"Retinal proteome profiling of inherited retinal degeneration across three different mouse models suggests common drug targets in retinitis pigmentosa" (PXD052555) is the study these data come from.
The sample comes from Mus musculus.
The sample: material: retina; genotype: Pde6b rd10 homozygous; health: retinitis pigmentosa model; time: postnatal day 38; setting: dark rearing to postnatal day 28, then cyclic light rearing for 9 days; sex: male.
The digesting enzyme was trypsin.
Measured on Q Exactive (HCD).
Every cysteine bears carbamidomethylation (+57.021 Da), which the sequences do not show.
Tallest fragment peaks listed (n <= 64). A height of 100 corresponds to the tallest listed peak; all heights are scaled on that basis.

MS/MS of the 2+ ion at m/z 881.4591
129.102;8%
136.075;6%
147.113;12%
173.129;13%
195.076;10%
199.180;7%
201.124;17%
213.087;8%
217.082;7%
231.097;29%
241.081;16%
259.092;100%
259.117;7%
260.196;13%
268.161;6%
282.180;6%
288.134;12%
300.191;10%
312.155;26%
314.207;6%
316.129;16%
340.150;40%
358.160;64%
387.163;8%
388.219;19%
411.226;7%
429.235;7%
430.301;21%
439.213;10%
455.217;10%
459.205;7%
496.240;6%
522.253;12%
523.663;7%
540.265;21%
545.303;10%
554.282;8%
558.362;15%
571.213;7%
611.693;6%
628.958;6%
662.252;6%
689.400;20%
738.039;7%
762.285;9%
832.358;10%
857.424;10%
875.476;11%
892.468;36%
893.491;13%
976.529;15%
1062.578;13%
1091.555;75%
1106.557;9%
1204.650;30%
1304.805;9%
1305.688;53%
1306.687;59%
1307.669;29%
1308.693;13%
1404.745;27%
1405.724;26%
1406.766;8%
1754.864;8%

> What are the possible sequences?
  EEVVTIDTWMQGLLK (99%)

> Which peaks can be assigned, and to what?
129.102,y1-H2O
147.113,y1
173.129,internal VT-CO
201.124,internal VT
217.082,internal DT
231.097,a2
241.081,b2-H2O
259.092,b2
260.196,y2
282.180,internal VVT-H2O
288.134,internal TW
300.191,internal VVT
314.207,internal VTI
340.150,b3-H2O
358.160,b3
429.235,internal EVVT
430.301,y4
439.213,b4-H2O
540.265,b5-H2O
558.362,y5
689.400,y6
875.476,y7
976.529,y8
1091.555,y9
1204.650,y10
1305.688,y11
1306.687,y11 isotope
1404.745,y12

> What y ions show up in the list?
y1, y2, y4, y5, y6, y7, y8, y9, y10, y11 and y12.